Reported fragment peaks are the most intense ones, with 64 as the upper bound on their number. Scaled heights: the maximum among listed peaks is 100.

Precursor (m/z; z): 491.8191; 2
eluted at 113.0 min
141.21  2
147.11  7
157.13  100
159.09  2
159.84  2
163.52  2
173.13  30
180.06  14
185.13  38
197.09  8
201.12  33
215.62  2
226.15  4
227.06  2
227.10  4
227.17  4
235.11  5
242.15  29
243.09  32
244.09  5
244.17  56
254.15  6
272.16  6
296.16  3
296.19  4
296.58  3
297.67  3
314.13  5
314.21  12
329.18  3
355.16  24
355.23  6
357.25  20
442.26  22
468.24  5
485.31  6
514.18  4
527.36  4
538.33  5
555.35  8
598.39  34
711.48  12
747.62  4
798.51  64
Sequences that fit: {"ALSLLQLPK": "99%"}
Modifications: none | Share of listed intensity explained: 77% | Cleavages seen: 7 of 8 | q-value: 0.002 | Termini: one end was not made by the enzyme
Assignments: {"147.11": "y1+", "157.13": "a2+", "173.13": "internal LS-CO", "185.13": "b2+", "201.12": "internal LS", "226.15": "y2-H2O+", "227.17": "internal LL", "242.15": "internal LQ", "244.17": "y2+", "254.15": "b3-H2O+", "272.16": "b3+", "296.19": "internal LSL-H2O", "314.21": "internal LSL", "355.23": "internal LLQ", "357.25": "y3+", "442.26": "internal SLLQ", "485.31": "y4+", "598.39": "y5+", "711.48": "y6+", "798.51": "y7+"}

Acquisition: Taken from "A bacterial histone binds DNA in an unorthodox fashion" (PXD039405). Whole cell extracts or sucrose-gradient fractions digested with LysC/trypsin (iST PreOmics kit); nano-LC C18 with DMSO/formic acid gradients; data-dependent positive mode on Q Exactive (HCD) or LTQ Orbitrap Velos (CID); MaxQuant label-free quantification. Conditions of this sample: organism: Bdellovibrio bacteriovorus; material: cells; extract: whole cell extract; method: Q Exactive, HCD, 120 min gradient. The protease here was trypsin. Tandem mass spectra were obtained by HCD.